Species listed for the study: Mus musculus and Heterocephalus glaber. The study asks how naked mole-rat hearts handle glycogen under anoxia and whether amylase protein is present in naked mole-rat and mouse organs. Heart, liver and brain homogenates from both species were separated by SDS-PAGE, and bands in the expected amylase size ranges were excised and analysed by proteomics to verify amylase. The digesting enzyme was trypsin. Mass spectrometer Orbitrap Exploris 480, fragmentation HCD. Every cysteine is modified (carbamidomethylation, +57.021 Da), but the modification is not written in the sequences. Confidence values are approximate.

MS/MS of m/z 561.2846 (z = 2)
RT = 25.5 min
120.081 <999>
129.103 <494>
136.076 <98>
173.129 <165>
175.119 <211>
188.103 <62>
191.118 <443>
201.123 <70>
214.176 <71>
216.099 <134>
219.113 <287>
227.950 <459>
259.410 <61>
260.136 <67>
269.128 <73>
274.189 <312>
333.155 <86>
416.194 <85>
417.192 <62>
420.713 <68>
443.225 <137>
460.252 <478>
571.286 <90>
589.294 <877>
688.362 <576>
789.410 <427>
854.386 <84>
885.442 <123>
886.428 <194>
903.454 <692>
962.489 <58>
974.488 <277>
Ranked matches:
1. FANTVQ[+0.9840]GEVR, probability 0.99
Mods: deamidation on Q6
Elemental formula: C48H76N14O17
Calculated monoisotopic mass: 1120.5513 Da
Matched intensity: 81%
Bonds covered: 8 of 9
Protein match: Ketimine reductase mu-crystallin (Crym, G5BV92)
Position in protein: 177-186
Precursor neutral mass: 1120.555 Da
Matched peaks: {"imm(F)": 120.081, "internal TV-CO": 173.129, "y1": 175.119, "internal NT-CO": 188.103, "a2": 191.118, "internal TV": 201.123, "internal NT": 216.099, "b2": 219.113, "y2": 274.189, "b3": 333.155, "b4-H2O": 416.194, "y4-NH3": 443.225, "y4": 460.252, "y5-H2O": 571.286, "y5": 589.294, "y6": 688.362, "y7": 789.410, "y8-H2O": 885.442, "y8-NH3": 886.428, "y8": 903.454, "y9": 974.488}